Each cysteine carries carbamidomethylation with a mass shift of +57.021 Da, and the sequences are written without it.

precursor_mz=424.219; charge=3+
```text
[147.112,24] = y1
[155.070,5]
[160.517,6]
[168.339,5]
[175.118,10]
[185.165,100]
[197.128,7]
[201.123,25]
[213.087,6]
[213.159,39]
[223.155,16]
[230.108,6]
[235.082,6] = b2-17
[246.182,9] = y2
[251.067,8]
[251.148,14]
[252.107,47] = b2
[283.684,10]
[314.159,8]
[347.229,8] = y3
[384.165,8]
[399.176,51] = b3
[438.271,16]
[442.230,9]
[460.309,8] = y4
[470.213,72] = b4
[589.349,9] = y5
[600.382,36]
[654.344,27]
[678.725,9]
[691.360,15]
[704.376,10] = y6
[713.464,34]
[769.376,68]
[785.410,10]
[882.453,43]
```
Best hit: NHFAPDELTVK
How sure: 99%
Alternative assignments: nothing close
Mods: none
Chemical formula: C57H87N15O18
Explained intensity: 31%
Bond coverage: 9 of 10

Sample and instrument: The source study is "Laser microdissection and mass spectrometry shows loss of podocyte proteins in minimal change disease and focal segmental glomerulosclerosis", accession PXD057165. Taxon: Homo sapiens. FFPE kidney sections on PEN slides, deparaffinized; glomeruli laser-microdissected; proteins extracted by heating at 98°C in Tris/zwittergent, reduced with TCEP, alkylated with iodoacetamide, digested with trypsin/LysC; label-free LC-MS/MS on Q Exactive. Sample conditions: material: kidney glomeruli (laser-microdissected, FFPE biopsy); clinical group: membranous nephropathy. Peptides were produced with trypsin as the protease. Instrument = Q Exactive.